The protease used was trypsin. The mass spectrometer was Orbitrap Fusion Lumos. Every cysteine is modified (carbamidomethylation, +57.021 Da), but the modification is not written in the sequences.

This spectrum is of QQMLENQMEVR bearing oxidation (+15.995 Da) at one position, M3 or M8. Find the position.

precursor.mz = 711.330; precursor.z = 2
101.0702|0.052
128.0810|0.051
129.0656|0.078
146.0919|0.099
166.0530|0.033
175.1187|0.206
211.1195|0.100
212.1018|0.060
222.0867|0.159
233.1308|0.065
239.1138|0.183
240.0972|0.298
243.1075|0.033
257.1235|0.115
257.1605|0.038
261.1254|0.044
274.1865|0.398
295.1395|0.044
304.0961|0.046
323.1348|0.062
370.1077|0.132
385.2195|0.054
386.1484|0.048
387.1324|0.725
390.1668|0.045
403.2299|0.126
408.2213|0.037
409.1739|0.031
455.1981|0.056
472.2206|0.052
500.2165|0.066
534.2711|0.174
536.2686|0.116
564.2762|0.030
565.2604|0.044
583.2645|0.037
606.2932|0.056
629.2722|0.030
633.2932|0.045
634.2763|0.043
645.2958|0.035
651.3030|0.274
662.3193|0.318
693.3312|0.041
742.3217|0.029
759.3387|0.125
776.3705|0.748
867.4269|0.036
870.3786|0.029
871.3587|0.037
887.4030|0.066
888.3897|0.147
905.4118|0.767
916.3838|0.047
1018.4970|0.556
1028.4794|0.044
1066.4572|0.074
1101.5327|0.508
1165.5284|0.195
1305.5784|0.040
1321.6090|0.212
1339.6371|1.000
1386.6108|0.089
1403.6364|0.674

M3 is the site: QQM[Oxidation]LENQMEVR. y6 at 776.3705, y7 at 905.4118 and y8 at 1018.4970 will fit M3 but will not fit M8.

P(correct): 99%
Peak assignments:
101.0702 → a1
175.1187 → y1
233.1308 → M[Oxidation]L-CO internal
239.1138 → b2-H2O
240.0972 → b2-NH3
243.1075 → NQ internal
257.1235 → b2
257.1605 → y2-NH3
261.1254 → M[Oxidation]L internal
274.1865 → y2
385.2195 → y3-H2O
386.1484 → b3-H2O
387.1324 → b3-NH3
390.1668 → M[Oxidation]LE internal
403.2299 → y3
500.2165 → b4-NH3
534.2711 → y4
583.2645 → y9++
645.2958 → y5-NH3
662.3193 → y5
742.3217 → b6-H2O
759.3387 → y6-NH3
776.3705 → y6
870.3786 → b7-H2O
871.3587 → b7-NH3
887.4030 → y7-H2O
888.3897 → b7
905.4118 → y7
1018.4970 → y8
1101.5327 → y9-CH4SO
1165.5284 → y9